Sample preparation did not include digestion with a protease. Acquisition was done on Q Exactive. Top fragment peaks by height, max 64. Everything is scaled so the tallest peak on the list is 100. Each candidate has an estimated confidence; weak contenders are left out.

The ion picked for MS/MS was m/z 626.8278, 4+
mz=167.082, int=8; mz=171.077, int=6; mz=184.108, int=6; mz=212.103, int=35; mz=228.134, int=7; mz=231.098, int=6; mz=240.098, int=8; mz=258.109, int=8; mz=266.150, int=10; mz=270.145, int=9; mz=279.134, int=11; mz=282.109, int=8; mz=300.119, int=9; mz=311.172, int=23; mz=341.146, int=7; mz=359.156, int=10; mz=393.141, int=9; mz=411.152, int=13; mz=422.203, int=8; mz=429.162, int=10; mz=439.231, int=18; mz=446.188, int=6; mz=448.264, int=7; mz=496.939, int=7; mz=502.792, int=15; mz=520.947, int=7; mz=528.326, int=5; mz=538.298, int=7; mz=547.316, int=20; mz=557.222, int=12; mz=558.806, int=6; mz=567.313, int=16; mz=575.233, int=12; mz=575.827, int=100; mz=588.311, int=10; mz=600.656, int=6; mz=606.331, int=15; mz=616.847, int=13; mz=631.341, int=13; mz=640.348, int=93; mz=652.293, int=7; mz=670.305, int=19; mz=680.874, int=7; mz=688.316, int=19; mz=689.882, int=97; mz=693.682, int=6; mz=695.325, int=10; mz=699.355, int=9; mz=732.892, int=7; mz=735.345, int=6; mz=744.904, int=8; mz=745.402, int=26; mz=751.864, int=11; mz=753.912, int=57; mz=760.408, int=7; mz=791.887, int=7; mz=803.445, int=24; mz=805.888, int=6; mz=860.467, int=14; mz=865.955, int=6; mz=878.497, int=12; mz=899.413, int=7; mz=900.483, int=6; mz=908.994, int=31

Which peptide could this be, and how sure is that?
* ESTEQLPNVQVEGPTPNRPRKQ	99%

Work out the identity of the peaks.
184.108: internal-PN-CO | 212.103: internal-PN | 228.134: internal-VQ | 231.098: internal-TE | 240.098: internal-EQ-H2O | 258.109: internal-EQ | 300.119: b3-H2O+ | 311.172: internal-PNV | 341.146: internal-TEQ-H2O | 359.156: internal-TEQ | 429.162: b4-H2O+ | 439.231: internal-PNVQ | 446.188: internal-STEQ | 448.264: y7++ | 528.326: y4+ | 538.298: internal-PNVQV | 547.316: y9++ | 557.222: b5-H2O+ | 567.313: y10-NH3++ | 575.233: b5+ | 575.827: y10++ | 606.331: y16+++ | 631.341: y11-H2O++ | 640.348: y11++ | 670.305: b6-H2O+ | 680.874: y12-H2O++ | 688.316: b6+ | 689.882: y12++ | 744.904: y13-H2O++ | 745.402: y13-NH3++ | 753.912: y13++ | 803.445: y14++ | 860.467: y15++ | 878.497: y7-NH3+ | 899.413: b8+ | 900.483: y16-NH3++ | 908.994: y16++

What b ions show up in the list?
b5, b6 and b8.